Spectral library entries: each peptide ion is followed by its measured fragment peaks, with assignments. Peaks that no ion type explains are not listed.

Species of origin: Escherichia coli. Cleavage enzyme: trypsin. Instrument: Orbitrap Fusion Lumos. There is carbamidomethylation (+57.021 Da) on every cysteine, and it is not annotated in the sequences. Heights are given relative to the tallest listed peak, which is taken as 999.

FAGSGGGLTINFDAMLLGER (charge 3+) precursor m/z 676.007
175.119 290 y1
191.118 218 a2
219.113 184 b2
228.134 127 internal IN
234.123 170 internal NF-CO
262.118 105 internal NF
263.102 165 internal FD
344.156 89 y3-NH3
361.183 803 y3
377.145 170 internal NFD
474.267 926 y4
587.350 885 y5
619.320 159 a8
629.304 219 b8-H2O
647.316 134 b8
718.392 739 y6
730.352 449 b9-H2O
748.363 219 b9
789.427 911 y7
843.435 130 b10-H2O
861.445 115 b10
886.445 109 y8-H2O
904.455 999 y8
975.489 168 b11
1051.524 417 y9
1147.552 87 y10-H2O
1148.546 106 y10-NH3
1165.565 619 y10
1278.652 112 y11
1308.622 86 b14
1379.698 108 y12
Chance of being right: 0.99